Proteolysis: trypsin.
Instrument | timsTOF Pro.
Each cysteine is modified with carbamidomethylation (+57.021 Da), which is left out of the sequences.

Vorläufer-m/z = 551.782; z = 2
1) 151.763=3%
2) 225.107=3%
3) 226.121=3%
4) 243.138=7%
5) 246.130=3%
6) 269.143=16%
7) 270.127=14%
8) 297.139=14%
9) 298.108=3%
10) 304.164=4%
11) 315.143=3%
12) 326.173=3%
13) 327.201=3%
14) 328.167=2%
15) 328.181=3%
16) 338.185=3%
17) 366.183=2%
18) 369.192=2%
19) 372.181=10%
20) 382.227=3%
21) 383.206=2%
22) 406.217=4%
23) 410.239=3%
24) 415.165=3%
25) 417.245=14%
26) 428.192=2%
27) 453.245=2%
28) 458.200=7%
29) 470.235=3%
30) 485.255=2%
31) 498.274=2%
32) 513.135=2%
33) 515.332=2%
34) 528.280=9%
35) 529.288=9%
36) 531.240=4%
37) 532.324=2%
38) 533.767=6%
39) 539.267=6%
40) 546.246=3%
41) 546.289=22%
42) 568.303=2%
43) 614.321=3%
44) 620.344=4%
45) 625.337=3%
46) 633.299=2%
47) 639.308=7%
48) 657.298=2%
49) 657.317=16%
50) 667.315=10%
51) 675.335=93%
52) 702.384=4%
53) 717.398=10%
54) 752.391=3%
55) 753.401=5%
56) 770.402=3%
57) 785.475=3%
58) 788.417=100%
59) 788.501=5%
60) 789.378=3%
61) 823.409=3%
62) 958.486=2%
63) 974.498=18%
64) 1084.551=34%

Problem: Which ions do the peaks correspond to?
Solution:
m/z 304.16: y2
m/z 417.25: y3
m/z 546.29: y4
m/z 675.34: y5
m/z 788.42: y6
m/z 974.50: y7
m/z 315.14: b2
m/z 528.28: y4-H2O
m/z 657.32: y5-H2O
m/z 770.40: y6-H2O
m/z 297.14: b2-H2O
m/z 539.27: b4-H2O
m/z 372.18: LEE internal

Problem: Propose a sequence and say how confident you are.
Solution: QWLEEIER
P(correct): 99%